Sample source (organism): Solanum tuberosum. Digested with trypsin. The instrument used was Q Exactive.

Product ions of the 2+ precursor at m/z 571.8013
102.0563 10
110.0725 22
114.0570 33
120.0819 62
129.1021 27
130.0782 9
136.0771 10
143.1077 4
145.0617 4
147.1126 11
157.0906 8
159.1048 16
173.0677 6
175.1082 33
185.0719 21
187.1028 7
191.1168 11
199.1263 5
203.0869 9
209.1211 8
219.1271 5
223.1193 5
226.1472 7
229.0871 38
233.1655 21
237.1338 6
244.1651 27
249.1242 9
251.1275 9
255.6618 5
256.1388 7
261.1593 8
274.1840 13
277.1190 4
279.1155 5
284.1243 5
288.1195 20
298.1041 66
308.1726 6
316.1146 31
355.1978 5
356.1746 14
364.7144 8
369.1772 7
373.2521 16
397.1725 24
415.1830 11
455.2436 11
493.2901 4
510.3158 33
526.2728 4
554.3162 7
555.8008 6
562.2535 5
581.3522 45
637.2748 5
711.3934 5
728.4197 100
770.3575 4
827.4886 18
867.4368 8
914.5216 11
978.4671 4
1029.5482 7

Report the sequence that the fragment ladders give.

The precursor sits at m/z 571.8013 with charge 2+, so the neutral mass is 1141.588 Da.

y ions: C-terminus first, starting mass water plus a proton (19.018):
y ion 373.2521: +354.2343 = a stretch of undetermined residues
y ion 510.3158: +137.0637 = H
y ion 581.3522: +71.0364 = A
y ion 728.4197: +147.0675 = F
y ion 827.4886: +99.0689 = V
y ion 914.5216: +87.0330 = S
y ion 1029.5482: +115.0266 = D
The whole peptide (MH+) lies 113.05 above the last y ion, matching A with the terminal +42.01

Beginning at a proton (1.007), read the b ions from the N-terminus:
b1 114.0570: +113.0497 = A with the terminal +42.01
b3 316.1146: +202.0576 = a gap that may be A + M, or D + S (this step gives no order)
b4 415.1830: +99.0684 = V
b5 562.2535: +147.0705 = F

Reading, N- to C-terminus: [Acetyl]-ADSVFAH[gap 354.2343] (unresolved stretches are given as masses).

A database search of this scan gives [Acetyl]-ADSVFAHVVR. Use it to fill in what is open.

354.2343 Da is VVR, whose residues add up to 354.238.
Whole peptide: calculated 1141.588 Da, measured 1141.588.

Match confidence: very high
Labelled peaks: 373.2521 = y3 | 510.3158 = y4 | 581.3522 = y5 | 728.4197 = y6 | 364.7144 = y6²⁺ | 827.4886 = y7 | 914.5216 = y8 | 1029.5482 = y9 | 114.0570 = b1 | 316.1146 = b3 | 415.1830 = b4 | 562.2535 = b5 | 493.2901 = y4-NH3 | 711.3934 = y6-NH3 | 298.1041 = b3-H2O | 397.1725 = b4-H2O | 288.1195 = a3 | 237.1338 = internal-HV | 308.1726 = internal-AHV | 356.1746 = internal-FAH | 455.2436 = internal-VFAH | 110.0725 = imm H | 120.0819 = imm F